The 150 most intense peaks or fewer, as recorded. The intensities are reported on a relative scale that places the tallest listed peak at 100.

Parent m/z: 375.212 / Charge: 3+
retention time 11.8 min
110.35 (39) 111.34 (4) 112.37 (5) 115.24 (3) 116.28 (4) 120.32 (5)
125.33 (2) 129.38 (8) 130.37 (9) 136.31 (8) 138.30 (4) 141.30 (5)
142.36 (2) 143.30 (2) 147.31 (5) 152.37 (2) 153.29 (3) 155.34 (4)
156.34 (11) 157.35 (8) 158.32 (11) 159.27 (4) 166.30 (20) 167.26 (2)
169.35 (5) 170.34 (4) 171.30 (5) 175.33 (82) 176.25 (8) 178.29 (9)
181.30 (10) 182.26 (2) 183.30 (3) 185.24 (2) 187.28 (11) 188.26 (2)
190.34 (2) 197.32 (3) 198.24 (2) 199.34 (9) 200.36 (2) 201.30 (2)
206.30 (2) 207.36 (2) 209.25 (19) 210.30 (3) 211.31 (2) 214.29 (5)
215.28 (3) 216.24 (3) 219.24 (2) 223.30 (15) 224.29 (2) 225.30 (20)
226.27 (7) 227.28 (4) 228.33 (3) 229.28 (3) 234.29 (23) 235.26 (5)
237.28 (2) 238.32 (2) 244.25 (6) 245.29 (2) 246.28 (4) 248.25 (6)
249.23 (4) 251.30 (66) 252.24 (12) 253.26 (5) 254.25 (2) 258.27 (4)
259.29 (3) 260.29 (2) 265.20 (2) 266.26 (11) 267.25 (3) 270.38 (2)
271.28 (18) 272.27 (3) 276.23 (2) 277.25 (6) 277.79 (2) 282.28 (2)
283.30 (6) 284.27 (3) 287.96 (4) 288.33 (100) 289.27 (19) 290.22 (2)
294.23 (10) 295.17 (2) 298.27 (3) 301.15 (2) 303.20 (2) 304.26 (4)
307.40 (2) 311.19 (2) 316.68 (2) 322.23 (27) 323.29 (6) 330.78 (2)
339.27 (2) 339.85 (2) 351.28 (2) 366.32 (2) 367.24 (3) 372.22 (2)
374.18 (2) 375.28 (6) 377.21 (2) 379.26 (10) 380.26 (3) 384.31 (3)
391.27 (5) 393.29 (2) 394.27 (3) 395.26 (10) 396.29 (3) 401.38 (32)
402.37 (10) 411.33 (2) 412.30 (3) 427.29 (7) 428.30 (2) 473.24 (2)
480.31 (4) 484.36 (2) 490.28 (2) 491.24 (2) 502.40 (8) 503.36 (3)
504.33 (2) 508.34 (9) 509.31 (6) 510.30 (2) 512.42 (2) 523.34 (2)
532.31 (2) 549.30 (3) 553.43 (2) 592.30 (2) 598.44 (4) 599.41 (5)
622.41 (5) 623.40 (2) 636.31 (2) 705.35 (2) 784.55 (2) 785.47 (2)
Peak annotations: y(1) +R at 175.33, y(2) +I at 288.33, y(3) +I at 401.38, y(4) +T at 502.40, b(2) +LH at 251.30, b(3) +A at 322.23, b(4) +G at 379.26, b(5) +E at 508.34, b(6) +N at 622.41, y(2)-NH3 at 271.28, a(2) at 223.30, a(3) at 294.23, immonium H at 110.35, b(4) iso1 at 380.26, y(3) iso1 at 402.37, y(4) iso1 at 503.36, b(6) iso1 at 623.40
Best match: LHAGENTIIR
Confidence in the match: 99%
Other possibilities: none found
Elemental formula: C48H82N16O15; Monoisotopic mass: 1122.6146 Da; Matched intensity: 43%; Cleavages seen: 8 of 9; Species: Apis mellifera; Neutral mass: 1122.614 Da; Cleavage: one end was not made by the enzyme

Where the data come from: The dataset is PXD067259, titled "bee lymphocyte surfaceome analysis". The sample material stems from Apis mellifera. Conditions of this sample: material: hemocytes; extract: cell-surface tryptic shaving peptides. Digestion was done with trypsin. Fragmentation was carried out by HCD, with Orbitrap Exploris 240 as the instrument. Expect fragment mass errors of up to 0.5 m/z.